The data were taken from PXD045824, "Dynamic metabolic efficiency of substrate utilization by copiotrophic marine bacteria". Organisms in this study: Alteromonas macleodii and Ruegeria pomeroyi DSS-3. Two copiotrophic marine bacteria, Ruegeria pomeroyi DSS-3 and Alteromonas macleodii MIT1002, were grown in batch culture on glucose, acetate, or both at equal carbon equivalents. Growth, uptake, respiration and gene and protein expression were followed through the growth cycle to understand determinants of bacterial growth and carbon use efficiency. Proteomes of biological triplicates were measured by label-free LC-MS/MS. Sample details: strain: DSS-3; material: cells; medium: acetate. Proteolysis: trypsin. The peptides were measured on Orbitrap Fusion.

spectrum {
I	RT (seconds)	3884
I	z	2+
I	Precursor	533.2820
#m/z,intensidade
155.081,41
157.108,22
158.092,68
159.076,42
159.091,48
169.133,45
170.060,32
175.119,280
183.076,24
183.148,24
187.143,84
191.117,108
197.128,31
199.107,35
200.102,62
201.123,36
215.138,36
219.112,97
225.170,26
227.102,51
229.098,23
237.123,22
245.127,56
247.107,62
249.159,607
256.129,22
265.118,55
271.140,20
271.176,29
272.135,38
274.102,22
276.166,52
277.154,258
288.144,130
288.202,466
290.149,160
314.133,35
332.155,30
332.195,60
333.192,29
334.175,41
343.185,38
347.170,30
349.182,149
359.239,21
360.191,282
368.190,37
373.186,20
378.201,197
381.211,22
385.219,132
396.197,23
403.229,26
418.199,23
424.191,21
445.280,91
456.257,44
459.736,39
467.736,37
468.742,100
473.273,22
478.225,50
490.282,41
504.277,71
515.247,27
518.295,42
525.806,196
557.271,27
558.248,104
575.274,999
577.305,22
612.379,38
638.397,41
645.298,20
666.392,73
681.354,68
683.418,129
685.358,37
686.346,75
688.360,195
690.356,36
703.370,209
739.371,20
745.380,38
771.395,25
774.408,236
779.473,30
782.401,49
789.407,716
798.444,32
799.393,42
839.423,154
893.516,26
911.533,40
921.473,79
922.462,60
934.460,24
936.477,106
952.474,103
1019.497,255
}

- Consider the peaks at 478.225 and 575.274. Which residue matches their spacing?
  Here the gap is 97.049, a match for proline (P) with its residue mass of 97.053.

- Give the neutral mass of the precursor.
  1064.549 Da, i.e. (m/z − 1.00728) × 2.

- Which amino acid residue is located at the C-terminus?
  It is arginine (R).

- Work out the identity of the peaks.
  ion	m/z
y(1)	175.119
y(3)	349.182
y(4)	478.225
y(5)	575.274
y(5)²⁺	288.144
y(6)	688.360
y(7)	789.407
y(8)	952.474
b(2)	277.154
b(3)	378.201
y(1)-H2O	157.108
y(1)-NH3	158.092
y(2)-NH3	245.127
y(3)-NH3	332.155
y(5)-H2O	557.271
y(5)-NH3	558.248
y(7)-H2O	771.395
y(8)-H2O	934.460
y(8)-H2O²⁺	467.736
b(3)-H2O	360.191
b(4)-H2O	473.273
a(2)	249.159
TL-CO internal	187.143
TL-H2O internal	197.128
PE-CO internal	199.107
TL internal	215.138
PE internal	227.102
YT-CO internal	237.123
YT-H2O internal	247.107
YT internal	265.118
PES internal	314.133

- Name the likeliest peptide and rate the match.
  LYTLPESSR (0.99)
Another precursor seems to contribute: GTANTHPMTAEMALR (3+), giving b(2) 159.076, y(2) 288.202, y(3) 359.239, y(4) 490.282, y(6) 690.356, y(9) 1019.497